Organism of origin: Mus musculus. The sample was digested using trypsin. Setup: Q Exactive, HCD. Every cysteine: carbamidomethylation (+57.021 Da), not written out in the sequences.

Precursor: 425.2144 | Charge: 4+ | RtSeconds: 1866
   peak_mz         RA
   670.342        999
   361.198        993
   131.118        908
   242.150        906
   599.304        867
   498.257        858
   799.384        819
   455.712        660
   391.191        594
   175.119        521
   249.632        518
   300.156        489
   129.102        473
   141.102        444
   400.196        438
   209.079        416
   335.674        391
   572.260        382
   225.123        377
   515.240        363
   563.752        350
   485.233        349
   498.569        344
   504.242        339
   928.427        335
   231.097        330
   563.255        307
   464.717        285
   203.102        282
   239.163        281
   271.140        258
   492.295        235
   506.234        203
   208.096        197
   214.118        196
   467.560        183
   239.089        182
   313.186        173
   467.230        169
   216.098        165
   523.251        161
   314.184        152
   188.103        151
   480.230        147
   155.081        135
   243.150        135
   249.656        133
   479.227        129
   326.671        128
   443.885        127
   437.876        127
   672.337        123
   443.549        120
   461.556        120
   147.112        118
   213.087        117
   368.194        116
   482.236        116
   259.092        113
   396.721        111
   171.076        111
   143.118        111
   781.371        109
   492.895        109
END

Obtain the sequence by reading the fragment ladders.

Charge 4+ and m/z 425.2144 put the neutral mass of the precursor at 1696.828 Da.

y ladder (C-terminus first), start = water + proton (19.018):
y1 175.119: +156.101 = R
y2 361.198: +186.079 = W
y3 498.257: +137.059 = H
y4 599.304: +101.047 = T
y5 670.342: +71.038 = A
y6 799.384: +129.042 = E
y7 928.427: +129.043 = E
From the last y ion to the whole peptide (MH+): 769.41 = a gap that this step does not resolve

b ions, from the N-terminus, starting at a proton (1.007):
b2 242.150: +241.143 = a gap that may be L/I + Q (this step gives no order)
b3 313.186: +71.036 = A

Joining the ladders at b 313.186 and y 928.427: 457.23 = a gap that this step does not resolve

What the steps support is {241.143}A{457.23}EEATHWR; they leave the rest open.

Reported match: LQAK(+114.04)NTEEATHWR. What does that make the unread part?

241.143: LQ, 241.143 by calculation
457.23: K(+114.04)NT, 457.228 by calculation
Total: 1696.828 Da calculated, 1696.828 Da from the precursor.

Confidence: 99%
Peak labels:
670.34 → y5
361.20 → y2
242.15 → b2
599.30 → y4
498.26 → y3
799.38 → y6
455.71 → y7-18^2+
391.19 → y6-18^2+
175.12 → y1
249.63 → y3^2+
300.16 → y4^2+
400.20 → y6^2+
335.67 → y5^2+
572.26 → y9^2+
225.12 → b2-17
515.24 → y8^2+
563.75 → y9-17^2+
928.43 → y7
231.10 → internal-TE
563.26 → y9-18^2+
464.72 → y7^2+
203.10 → internal-TE-28
313.19 → b3
216.10 → internal-NT
314.18 → internal-AK(+114.04)
188.10 → internal-NT-28
326.67 → b5-17^2+
213.09 → internal-TE-18
259.09 → internal-EE
781.37 → y6-18